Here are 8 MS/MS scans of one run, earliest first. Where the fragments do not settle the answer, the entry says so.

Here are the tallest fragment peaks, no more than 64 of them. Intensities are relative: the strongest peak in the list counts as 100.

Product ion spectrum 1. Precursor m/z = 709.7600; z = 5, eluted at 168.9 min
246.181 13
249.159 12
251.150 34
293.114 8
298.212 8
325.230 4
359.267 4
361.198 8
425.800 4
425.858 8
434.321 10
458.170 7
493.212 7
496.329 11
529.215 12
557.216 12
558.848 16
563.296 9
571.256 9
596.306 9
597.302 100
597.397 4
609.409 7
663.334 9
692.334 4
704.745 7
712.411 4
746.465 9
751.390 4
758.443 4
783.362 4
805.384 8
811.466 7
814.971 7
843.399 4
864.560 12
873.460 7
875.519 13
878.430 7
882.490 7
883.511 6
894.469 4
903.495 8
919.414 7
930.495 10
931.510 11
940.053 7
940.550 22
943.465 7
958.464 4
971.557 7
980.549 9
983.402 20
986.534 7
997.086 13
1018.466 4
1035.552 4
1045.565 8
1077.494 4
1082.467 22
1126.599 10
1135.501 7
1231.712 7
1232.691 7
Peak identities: y2 = 246.181, y3 = 359.267, y4 = 496.329, y5 = 609.409, y6 = 746.465, y7 = 875.519, y9(2+) = 558.848, y10 = 1231.712, y13(2+) = 814.971, y17-H2O(2+) = 1035.552, b20-H2O(2+) = 1018.466
Rank 1: LVSGM[+15.9949]QHPGSAGGVYETTQHFIDIKEHLHIVK
Confidence: 90%
Elemental formula: C158H246N44O47S
Share of listed intensity explained: 15%
Observed mass: 3543.764 Da
Order not fixed by the main ion series: L1-Q19, H20-I22, I24-K25, V31-K32

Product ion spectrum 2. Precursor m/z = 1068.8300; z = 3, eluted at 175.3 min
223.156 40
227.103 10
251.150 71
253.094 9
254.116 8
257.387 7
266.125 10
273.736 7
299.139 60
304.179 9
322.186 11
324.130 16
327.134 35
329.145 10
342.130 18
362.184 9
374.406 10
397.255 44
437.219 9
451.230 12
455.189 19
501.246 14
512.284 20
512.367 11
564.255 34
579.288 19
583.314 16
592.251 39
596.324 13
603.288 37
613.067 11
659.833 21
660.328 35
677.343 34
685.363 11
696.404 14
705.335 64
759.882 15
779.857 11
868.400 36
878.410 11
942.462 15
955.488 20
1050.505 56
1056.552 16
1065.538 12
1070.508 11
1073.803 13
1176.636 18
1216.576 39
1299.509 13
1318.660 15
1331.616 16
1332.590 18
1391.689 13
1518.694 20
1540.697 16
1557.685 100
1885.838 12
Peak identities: y3 = 397.255, y4 = 512.284, y5 = 583.314, y6 = 696.404, y8 = 955.488, y9 = 1056.552, y10 = 1216.576, y11 = 1331.616, y13 = 1557.685, y16 = 1885.838, b2 = 327.134, b3 = 455.189, b4 = 592.251, b5 = 705.335, b6 = 868.400, b9(2+) = 603.288, b10 = 1318.660, b10(2+) = 659.833, b12(2+) = 759.882, y13-NH3 = 1540.697, b8-H2O = 1050.505, a2 = 299.139, a4 = 564.255, a5 = 677.343, internal HL-CO = 223.156, internal PE = 227.103, internal HL = 251.150, internal DH = 253.094, internal QH = 266.125, internal HLA = 322.186, internal ADH = 324.130, internal AEQ = 329.145, internal PED = 342.130, internal HLAE = 451.230, internal HLYS = 501.246
Rank 1: YYQHLYSIHLAEQPEDC[+57.0215]TMQLADHIK picked at isotope +1
Confidence: 80%
Close rivals: YYQHLYSIHLAEQ[+0.9840]PEDC[+57.0215]TMQLADHIK [5%]
Deamidation and a 13C precursor both add about 1 Da.
Observed mass: 3203.468 Da (M+1 peak)

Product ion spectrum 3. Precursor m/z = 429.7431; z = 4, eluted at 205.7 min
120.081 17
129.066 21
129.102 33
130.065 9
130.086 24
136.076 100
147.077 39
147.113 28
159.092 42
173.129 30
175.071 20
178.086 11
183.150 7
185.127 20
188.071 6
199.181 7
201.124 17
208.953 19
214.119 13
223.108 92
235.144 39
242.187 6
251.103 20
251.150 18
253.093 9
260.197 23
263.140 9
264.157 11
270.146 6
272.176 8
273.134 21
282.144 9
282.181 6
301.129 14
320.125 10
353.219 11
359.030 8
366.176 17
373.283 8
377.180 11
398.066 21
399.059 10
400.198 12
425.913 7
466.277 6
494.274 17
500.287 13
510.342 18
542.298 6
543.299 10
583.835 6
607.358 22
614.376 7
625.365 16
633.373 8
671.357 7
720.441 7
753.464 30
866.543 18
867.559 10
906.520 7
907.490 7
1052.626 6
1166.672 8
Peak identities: y1 = 147.113, y2 = 260.197, y3 = 373.283, y4 = 510.342, y5 = 625.365, y6 = 753.464, y7 = 866.543, y8 = 1052.626, y9 = 1166.672, y9(2+) = 583.835, y10(2+) = 633.373, b2 = 201.124, y1-H2O = 129.102, y1-NH3 = 130.086, y2-H2O = 242.187, y5-H2O = 607.358, b3-H2O = 270.146, a2 = 173.129, internal DHL = 366.176, internal YVN = 377.180, internal VNW = 400.198, internal IKDH = 494.274, immonium Y = 136.076, immonium W = 159.092
Rank 1: ISSYVNWIKDHLIK
Confidence: 99%
Elemental formula: C81H126N20O21
Share of listed intensity explained: 46%
Observed mass: 1714.943 Da
Order not fixed by the main ion series: I1-S2, S3-Y4

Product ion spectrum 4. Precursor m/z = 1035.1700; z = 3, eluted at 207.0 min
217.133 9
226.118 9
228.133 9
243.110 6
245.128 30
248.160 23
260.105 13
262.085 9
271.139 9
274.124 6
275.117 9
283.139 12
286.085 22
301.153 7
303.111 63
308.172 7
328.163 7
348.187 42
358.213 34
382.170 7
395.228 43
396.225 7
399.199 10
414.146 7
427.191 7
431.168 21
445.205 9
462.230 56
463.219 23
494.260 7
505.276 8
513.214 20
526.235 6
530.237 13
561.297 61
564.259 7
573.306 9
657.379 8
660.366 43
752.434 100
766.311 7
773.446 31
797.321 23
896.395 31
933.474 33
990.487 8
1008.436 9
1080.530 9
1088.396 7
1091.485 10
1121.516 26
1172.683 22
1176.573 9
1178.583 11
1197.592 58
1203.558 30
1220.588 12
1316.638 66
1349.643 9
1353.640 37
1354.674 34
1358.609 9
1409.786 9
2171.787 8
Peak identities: y4 = 348.187, y5 = 462.230, y6 = 561.297, y7 = 660.366, y8 = 773.446, y9 = 933.474, y11 = 1197.592, b3 = 303.111, b4 = 431.168, b5 = 530.237, b11 = 1178.583, y5-NH3 = 445.205, b3-NH3 = 286.085, b4-NH3 = 414.146, b5-NH3 = 513.214, a3 = 275.117, internal GVN = 271.139, internal IHG = 308.172, internal GVNQ = 399.199
Rank 1: NGMQVLEIHGVNQDDVGVYTC[+57.0215]LVVNGSGK picked at isotope +1
Confidence: 75%
Close rivals: NGMQVLEIHGVN[+0.9840]QDDVGVYTC[+57.0215]LVVNGSGK [10%]; NGMQVLEIHGVNQ[+0.9840]DDVGVYTC[+57.0215]LVVNGSGK [5%]
Observed mass: 3102.488 Da (M+1 peak)

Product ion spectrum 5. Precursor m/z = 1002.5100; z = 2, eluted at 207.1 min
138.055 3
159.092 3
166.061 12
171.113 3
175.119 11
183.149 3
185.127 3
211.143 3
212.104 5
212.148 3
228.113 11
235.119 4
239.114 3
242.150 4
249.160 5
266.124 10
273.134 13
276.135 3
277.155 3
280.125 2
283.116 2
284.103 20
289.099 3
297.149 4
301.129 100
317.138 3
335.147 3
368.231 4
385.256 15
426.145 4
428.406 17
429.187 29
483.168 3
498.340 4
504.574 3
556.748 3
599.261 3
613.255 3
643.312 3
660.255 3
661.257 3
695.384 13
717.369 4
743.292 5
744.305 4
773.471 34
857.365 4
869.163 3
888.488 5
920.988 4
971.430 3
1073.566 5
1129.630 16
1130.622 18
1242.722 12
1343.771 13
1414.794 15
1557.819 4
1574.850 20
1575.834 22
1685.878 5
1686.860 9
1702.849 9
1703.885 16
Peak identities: y1 = 175.119, y3 = 385.256, y4 = 498.340, y6 = 773.471, y7 = 888.488, y9 = 1129.630, y10 = 1242.722, y11 = 1343.771, y12 = 1414.794, y13 = 1574.850, b2 = 301.129, b3 = 429.187, b5 = 660.255, y3-NH3 = 368.231, y13-NH3 = 1557.819, y14-NH3 = 1685.878, b2-H2O = 283.116, b6-H2O = 743.292, b7-NH3 = 857.365, a2 = 273.134, internal LP-CO = 183.149, internal LP = 211.143, internal IQ = 242.150, internal HQ = 266.124, internal FQ = 276.135, internal QC[+57.0215] = 289.099, b5 M+1 = 661.257
Rank 1: YHQC[+57.0215]ATIQLDFQLPIR picked at isotope +1
Confidence: 90%
Elemental formula: C90H139N25O25S
Share of listed intensity explained: 59%
Observed mass: 2003.005 Da (M+1 peak)
Order not fixed by the main ion series: Y1-H2, Q8-L9, F11-Q12, P14-I15

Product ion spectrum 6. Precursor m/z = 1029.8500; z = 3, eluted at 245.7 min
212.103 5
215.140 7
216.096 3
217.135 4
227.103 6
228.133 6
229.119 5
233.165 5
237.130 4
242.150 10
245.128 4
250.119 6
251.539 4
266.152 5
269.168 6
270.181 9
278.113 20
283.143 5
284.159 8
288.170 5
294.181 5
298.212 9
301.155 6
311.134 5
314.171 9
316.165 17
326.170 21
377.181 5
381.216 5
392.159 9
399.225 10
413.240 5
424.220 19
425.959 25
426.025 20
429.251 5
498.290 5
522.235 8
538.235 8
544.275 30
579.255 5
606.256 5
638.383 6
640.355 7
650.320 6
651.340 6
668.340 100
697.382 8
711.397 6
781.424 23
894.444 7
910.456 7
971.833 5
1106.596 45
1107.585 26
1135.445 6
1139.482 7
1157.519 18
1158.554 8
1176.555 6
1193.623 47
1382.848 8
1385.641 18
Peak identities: y4 = 424.220, y6 = 668.340, y7 = 781.424, y8 = 910.456, y10 = 1106.596, y11 = 1193.623, b3 = 270.181, b4 = 399.225, b6 = 640.355, b7 = 711.397, b11 = 1176.555, b4-H2O = 381.216, b11-H2O = 1158.554, internal VSP-H2O = 266.152, internal GGY = 278.113, internal VSP = 284.159, internal AEL = 314.171, internal PVE = 326.170, internal YNV = 377.181, internal NNY = 392.159, internal VAEL = 413.240, internal TC[+57.0215]FI = 522.235
Rank 1: VVAELQAGTC[+57.0215]FINNYNVSPVELPFGGYK picked at isotope +1
Confidence: 80%
Observed mass: 3086.528 Da (M+1 peak)

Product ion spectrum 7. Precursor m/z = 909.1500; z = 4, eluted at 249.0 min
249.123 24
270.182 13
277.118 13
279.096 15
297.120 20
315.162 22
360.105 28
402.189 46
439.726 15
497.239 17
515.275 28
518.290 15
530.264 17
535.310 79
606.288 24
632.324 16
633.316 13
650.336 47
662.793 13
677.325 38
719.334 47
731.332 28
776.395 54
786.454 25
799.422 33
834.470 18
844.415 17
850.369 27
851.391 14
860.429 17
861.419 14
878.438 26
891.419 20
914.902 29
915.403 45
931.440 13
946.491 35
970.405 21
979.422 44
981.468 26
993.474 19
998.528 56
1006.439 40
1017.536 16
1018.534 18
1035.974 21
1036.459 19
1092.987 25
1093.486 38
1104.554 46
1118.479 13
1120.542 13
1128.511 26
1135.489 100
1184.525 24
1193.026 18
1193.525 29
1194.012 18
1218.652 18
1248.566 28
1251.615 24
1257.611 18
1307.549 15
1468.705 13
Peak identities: y4 = 535.310, y5 = 650.336, y7 = 878.438, y7(2+) = 439.726, y8 = 993.474, y8(2+) = 497.239, y11(2+) = 662.793, y12(2+) = 719.334, y15(2+) = 914.902, y16(2+) = 979.422, y17(2+) = 1035.974, y18(2+) = 1092.987, y19(2+) = 1128.511, y20(2+) = 1193.026, b3 = 315.162, b5 = 606.288, b6 = 677.325, b7 = 776.395, b8 = 891.419, b9 = 1006.439, b10 = 1135.489, b11 = 1248.566, y5-H2O = 632.324, y5-NH3 = 633.316, y7-H2O = 860.429, y7-NH3 = 861.419, y11-NH3 = 1307.549, y20-NH3(2+) = 1184.525, internal EF-CO = 249.123, internal EF = 277.118, internal DY = 279.096, internal DDE = 360.105, y15(2+) M+1 = 915.403, y18(2+) M+1 = 1093.486, y20(2+) M+1 = 1193.525
Rank 1: KADYQAVDDEIEANLEEFDISEDDIDDGFRR picked at isotope +1
Confidence: 85%
Close rivals: KADYQAVDDEIEAN[+0.9840]LEEFDISEDDIDDGFRR [5%]
Elemental formula: C154H230N40O62
Share of listed intensity explained: 61%
Observed mass: 3632.571 Da (M+1 peak)
Order not fixed by the main ion series: K1-D3, Y4-Q5, E17-D19, S21-D23, I25-D26, G28-R31

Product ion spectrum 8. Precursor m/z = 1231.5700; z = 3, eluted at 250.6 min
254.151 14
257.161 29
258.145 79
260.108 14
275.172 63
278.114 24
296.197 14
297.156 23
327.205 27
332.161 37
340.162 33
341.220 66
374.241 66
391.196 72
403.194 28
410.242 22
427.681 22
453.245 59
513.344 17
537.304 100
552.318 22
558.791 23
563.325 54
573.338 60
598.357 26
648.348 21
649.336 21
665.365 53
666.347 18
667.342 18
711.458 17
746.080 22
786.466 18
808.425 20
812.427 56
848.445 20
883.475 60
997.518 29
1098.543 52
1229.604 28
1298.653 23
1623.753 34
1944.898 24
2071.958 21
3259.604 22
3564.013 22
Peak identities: y2 = 275.172, y3 = 374.241, y4 = 537.304, y5 = 665.365, y6 = 812.427, y7 = 883.475, y8 = 997.518, y10 = 1229.604, b3 = 341.220, y2-H2O = 257.161, y2-NH3 = 258.145, internal C[+57.0215]V = 260.108, internal GGY = 278.114, internal NLV = 327.205, internal PQN = 340.162, internal QYV = 391.196, internal PQNL = 453.245, internal PQNLV = 552.318, internal PQNLVD = 667.342
Rank 1: LLNLSPQNLVDC[+57.0215]VSENDGC[+57.0215]GGGYMTNAFQYVQK picked at isotope +1
Confidence: 80%
Observed mass: 3691.688 Da (M+1 peak)

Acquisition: Sample origin: Homo sapiens. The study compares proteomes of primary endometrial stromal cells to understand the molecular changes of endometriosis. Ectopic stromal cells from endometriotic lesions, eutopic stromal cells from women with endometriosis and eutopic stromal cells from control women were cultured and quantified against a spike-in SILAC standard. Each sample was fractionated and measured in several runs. Experimental condition: material: eutopic endometrial stromal cells; method: SILAC spike-in standard, Q Exactive LC-MS/MS. The sample was digested using trypsin. The spectra were recorded with HCD fragmentation.